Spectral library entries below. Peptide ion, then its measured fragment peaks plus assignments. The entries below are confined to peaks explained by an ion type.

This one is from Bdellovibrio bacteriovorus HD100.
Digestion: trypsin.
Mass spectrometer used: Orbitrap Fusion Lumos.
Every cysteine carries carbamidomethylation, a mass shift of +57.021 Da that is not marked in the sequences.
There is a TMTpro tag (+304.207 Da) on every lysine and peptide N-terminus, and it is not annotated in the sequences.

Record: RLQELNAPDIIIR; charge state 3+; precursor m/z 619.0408
175.119 25 y1+
213.086 7 internal PD
227.175 3 internal II
271.176 8 y2-NH3+
287.703 2 b2++
288.202 4 y2+
326.170 7 internal PDI
343.219 3 b3-NH3++
351.732 2 b3++
363.728 8 y6++
384.260 3 y3-NH3+
401.286 5 y3+
407.740 4 b4-NH3++
416.254 11 b4++
439.255 3 internal PDII
472.796 4 b5++
514.370 61 y4+
529.817 24 b6++
557.372 8 b2-NH3+
565.336 18 b7++
613.365 9 prec-NH3+++
629.397 9 y5+
671.375 100 b9++
685.431 7 b3-NH3+
709.422 3 y6-NH3+
726.450 31 y6+
727.917 28 b10++
784.458 12 b11++
797.489 13 y7+
814.473 13 b4-NH3+
911.529 20 y8+
927.560 3 b5-NH3+
1024.613 14 y9+
1041.605 2 b6-NH3+
1058.630 3 b6+
1101.669 3 a7+
1129.663 3 b7+
1153.656 6 y10+
1264.698 2 y11-NH3+
1281.716 4 y11+
1341.746 5 b9+
1394.798 8 y12+
1454.834 2 b10+
Probability: 0.99

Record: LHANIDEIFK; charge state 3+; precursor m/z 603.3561
278.182 51 b2++
305.215 59 cleaved tag
313.700 22 b3++
370.721 83 b4++
390.305 20 a1+
418.298 81 b1+
427.263 23 b5++
451.320 100 y1+
484.777 62 b6++
549.297 53 b7++
555.358 22 b2+
598.387 84 y2+
Probability: 0.99